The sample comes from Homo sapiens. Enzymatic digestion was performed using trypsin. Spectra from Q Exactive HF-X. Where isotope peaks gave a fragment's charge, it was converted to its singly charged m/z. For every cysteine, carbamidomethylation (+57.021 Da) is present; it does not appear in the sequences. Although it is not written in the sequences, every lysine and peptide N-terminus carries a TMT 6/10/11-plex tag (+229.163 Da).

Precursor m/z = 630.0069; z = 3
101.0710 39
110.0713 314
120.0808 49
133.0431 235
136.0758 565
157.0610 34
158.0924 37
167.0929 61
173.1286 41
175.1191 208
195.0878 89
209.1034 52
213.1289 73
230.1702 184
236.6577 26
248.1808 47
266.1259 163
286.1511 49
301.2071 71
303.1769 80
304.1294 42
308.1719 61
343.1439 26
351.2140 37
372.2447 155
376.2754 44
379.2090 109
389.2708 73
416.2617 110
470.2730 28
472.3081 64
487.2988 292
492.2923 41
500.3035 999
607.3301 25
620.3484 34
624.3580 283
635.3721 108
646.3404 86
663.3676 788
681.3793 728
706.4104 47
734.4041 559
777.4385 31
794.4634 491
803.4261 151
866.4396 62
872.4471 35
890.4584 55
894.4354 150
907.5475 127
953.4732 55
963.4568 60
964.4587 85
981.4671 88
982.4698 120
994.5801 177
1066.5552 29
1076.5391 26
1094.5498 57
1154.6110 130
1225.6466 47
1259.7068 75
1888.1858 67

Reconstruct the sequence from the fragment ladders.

Neutral precursor mass: 1886.999 Da, from m/z 630.0069 at charge 3+.

y series, C-terminal residue first, counted from water plus a proton (19.018):
y1 175.1191: +156.1013 = R
y2 303.1769: +128.0578 = Q
y3 416.2617: +113.0848 = L/I
y4 487.2988: +71.0371 = A
y5 624.3580: +137.0592 = H
y6 681.3793: +57.0213 = G
y7 794.4634: +113.0841 = L/I
y8 907.5475: +113.0841 = L/I
y9 994.5801: +87.0326 = S
y10 1154.6110: +160.0309 = C(+57.02)
y11 1225.6466: +71.0356 = A
From: last y ion; to: whole peptide (MH+); difference: 662.36 = a gap, not read here

b series | from N-terminus | start H+ (1.007):
b1 301.2071: +300.1998 = A with the terminal +229.16
b2 372.2447: +71.0376 = A
b3 500.3035: +128.0588 = Q
b4 663.3676: +163.0641 = Y
b5 734.4041: +71.0365 = A
b6 894.4354: +160.0313 = C(+57.02)
b7 981.4671: +87.0317 = S
b8 1094.5498: +113.0827 = L/I

Matched peptide: AAQYACSLLGHALQR. Calculated mass: 1886.999 Da. Telling L from I takes more than these masses.

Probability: 99%
Fragment annotation:
m/z 175.1191: y1
m/z 303.1769: y2
m/z 416.2617: y3
m/z 487.2988: y4
m/z 624.3580: y5
m/z 681.3793: y6
m/z 794.4634: y7
m/z 907.5475: y8
m/z 994.5801: y9
m/z 1154.6110: y10
m/z 1225.6466: y11
m/z 301.2071: b1
m/z 372.2447: b2
m/z 500.3035: b3
m/z 663.3676: b4
m/z 734.4041: b5
m/z 894.4354: b6
m/z 981.4671: b7
m/z 1094.5498: b8
m/z 158.0924: y1-NH3
m/z 286.1511: y2-NH3
m/z 470.2730: y4-NH3
m/z 607.3301: y5-NH3
m/z 777.4385: y7-NH3
m/z 646.3404: b4-NH3
m/z 963.4568: b7-H2O
m/z 1076.5391: b8-H2O
m/z 472.3081: a3
m/z 635.3721: a4
m/z 706.4104: a5
m/z 866.4396: a6
m/z 953.4732: a7
m/z 1066.5552: a8
m/z 167.0929: internal GH-CO
m/z 195.0878: internal GH
m/z 209.1034: internal HA
m/z 266.1259: internal GHA
m/z 308.1719: internal LGH
m/z 379.2090: internal LGHA
m/z 101.0710: immonium Q
m/z 110.0713: immonium H
m/z 133.0431: immonium C(cam)
m/z 136.0758: immonium Y
m/z 230.1702: whole tag